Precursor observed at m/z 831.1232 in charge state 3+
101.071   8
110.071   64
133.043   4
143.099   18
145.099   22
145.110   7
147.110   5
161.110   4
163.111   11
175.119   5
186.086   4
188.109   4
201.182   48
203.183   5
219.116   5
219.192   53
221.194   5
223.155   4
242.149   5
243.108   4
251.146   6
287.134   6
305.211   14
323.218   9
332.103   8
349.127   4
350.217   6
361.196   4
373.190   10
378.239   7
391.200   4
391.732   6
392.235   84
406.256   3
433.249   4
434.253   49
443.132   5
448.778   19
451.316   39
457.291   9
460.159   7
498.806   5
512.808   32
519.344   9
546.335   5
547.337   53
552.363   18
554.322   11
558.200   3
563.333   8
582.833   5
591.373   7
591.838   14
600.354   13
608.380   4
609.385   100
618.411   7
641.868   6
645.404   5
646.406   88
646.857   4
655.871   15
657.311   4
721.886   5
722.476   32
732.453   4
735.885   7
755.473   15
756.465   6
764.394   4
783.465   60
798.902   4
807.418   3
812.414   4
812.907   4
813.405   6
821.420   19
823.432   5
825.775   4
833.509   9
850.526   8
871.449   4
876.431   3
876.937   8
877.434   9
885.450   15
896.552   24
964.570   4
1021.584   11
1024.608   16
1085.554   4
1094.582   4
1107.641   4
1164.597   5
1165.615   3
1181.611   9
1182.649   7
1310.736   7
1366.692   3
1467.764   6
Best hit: [+304.2054]-EIVHIQTGQC[+57.0215]GNQIGTK[+304.2054] - confident, 99%
Modified residues: an iTRAQ 8-plex tag on the N-terminus, carbamidomethylation on C10 and an iTRAQ 8-plex tag on K17 | Calculated monoisotopic mass: 2490.3474 Da | Neutral mass: 2490.348 Da | Stretches of unproven order: none
Interpreted peaks: 451.316 is y1, 552.363 is y2, 609.385 is y3, 722.476 is y4, 850.526 is y5, 964.570 is y6, 1021.584 is y7, 1181.611 is y8, 1366.692 is y10, 1467.764 is y11, 434.253 is b1, 547.337 is b2, 646.406 is b3, 783.465 is b4, 392.235 is b4^2, 896.552 is b5, 448.778 is b5^2, 1024.608 is b6, 512.808 is b6^2, 563.333 is b7^2, 591.838 is b8^2, 1310.736 is b9, 655.871 is b9^2, 735.885 is b10^2, 764.394 is b11^2, 821.420 is b12^2, 885.450 is b13^2, 591.373 is y3-H2O, 833.509 is y5-NH3, 1164.597 is y8-NH3, 1107.641 is b7-H2O, 554.322 is b7-H2O^2, 582.833 is b8-H2O^2, 646.857 is b9-H2O^2, 812.414 is b12-H2O^2, 812.907 is b12-NH3^2, 876.431 is b13-H2O^2, 876.937 is b13-NH3^2, 406.256 is a1, 519.344 is a2, 618.411 is a3, 755.473 is a4, 186.086 is GQ internal, 242.149 is IQ internal, 243.108 is NQ internal, 287.134 is QTG internal, 332.103 is C[+57.0215]GN internal, 350.217 is IVH internal, 460.159 is QC[+57.0215]GN internal, 101.071 is Q immonium, 110.071 is H immonium, 133.043 is C(cam) immonium, 305.211 is cleaved tag, 813.405 is b12-NH3^2+i, 877.434 is b13-NH3^2+i

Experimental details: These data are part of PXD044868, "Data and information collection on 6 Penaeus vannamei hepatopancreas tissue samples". This one is from Penaeus vannamei. The sample: material: hepatopancreas; treatment: white spot syndrome virus infection; time: 12 h post infection. Digestion protease: trypsin. Spectrometer: Q Exactive HF.